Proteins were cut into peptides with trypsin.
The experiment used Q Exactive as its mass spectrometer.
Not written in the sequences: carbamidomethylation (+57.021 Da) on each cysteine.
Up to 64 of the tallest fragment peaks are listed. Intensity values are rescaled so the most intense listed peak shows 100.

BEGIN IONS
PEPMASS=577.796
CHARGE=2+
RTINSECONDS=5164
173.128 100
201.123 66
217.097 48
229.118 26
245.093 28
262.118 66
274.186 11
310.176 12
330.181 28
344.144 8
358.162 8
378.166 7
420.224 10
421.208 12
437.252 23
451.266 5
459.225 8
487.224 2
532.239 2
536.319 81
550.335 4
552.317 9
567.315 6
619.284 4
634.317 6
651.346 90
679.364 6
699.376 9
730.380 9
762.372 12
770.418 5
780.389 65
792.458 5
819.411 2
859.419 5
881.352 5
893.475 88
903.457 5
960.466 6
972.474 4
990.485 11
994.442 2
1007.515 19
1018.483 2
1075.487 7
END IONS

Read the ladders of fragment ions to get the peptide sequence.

Neutral precursor mass: 1153.577 Da, from m/z 577.796 at charge 2+.

y series, C-terminal residue first, counted from water plus a proton (19.018):
y2 274.186: +255.168 = a gap that may be R + V (this step gives no order)
y3 437.252: +163.066 = Y
y4 536.319: +99.067 = V
y5 651.346: +115.027 = D
y6 780.389: +129.043 = E
y7 893.475: +113.086 = L/I
y8 1007.515: +114.040 = N
From the last y ion to the intact peptide (MH+): 147.07 = F

Together the steps give FNLEDVY[255.168 Da], with each open stretch written as its mass. Leu and Ile weigh the same, so both are written L.

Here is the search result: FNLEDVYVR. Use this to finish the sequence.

The gap of 255.168 is VR, calculated 255.170.
Calculated mass 1153.577 Da; observed 1153.577 Da.

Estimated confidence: 0.99
Peak labels:
b2-NH3 245.093
b2 262.118
y2 274.186
int(EDV) 344.144
int(LED) 358.162
int(DVY) 378.166
y3-NH3 420.224
y3 437.252
b4-NH3 487.224
y4 536.319
y5-NH3 634.317
y5 651.346
y6-H2O 762.372
y6 780.389
y7 893.475
y8-NH3 990.485
y8 1007.515